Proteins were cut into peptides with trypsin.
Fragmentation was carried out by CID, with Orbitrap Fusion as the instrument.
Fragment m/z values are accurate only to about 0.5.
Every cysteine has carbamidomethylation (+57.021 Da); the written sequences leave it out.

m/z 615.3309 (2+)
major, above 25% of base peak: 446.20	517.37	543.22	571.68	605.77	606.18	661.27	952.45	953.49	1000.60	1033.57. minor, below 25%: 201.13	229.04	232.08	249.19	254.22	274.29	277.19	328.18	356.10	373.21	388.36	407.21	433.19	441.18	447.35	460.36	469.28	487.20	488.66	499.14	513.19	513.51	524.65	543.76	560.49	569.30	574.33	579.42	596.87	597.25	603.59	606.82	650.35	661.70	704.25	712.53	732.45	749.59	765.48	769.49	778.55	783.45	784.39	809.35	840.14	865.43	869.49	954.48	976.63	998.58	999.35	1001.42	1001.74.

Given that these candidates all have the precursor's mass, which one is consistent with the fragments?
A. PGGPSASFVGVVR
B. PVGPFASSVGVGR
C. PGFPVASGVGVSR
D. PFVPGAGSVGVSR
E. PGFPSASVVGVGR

(B)
b and y ions matched in the spectrum: 2 for A, 13 for B, 6 for C, 6 for D and 5 for E.

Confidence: 99%
What each peak is:
y2: 232.08
y4: 388.36
y5: 487.20
y6: 574.33
y7: 661.27
y8: 732.45
y10: 976.63
y11: 1033.57
y11(2+): 517.37
b3: 254.22
b6: 569.30
b11: 998.58
y5-H2O: 469.28
p-H2O(2+): 606.18